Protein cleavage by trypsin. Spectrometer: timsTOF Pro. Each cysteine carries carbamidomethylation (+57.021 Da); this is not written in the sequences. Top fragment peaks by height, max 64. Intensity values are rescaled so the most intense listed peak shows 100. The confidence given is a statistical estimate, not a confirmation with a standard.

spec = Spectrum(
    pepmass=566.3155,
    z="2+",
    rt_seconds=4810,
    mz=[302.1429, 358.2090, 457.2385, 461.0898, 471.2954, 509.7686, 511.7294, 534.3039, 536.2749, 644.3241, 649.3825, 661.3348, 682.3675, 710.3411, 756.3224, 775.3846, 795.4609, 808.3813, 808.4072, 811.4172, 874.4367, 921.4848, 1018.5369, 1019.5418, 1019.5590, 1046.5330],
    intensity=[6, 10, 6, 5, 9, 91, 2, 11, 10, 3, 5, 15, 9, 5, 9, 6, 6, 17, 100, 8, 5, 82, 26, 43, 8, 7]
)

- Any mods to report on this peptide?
  Negative.

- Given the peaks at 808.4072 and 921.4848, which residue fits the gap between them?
  A difference of 113.0776 is observed; it matches leucine or isoleucine (L/I), residue mass 113.0841.

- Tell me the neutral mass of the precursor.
  Computed: 1130.616 Da. Method: (m/z − 1.00728) × 2.

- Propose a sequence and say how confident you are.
  IPLFGFFYK [0.99]

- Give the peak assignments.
  int PLF (358.21), y3 (457.24), b4 (471.30), y8 2+ (509.77), y5 (661.33), y6 (808.41), y7 (921.48), y8 (1018.54)

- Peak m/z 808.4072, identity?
  It is y6 at m/z 808.4072: the last 6 residues (FGFFYK), charge 1+.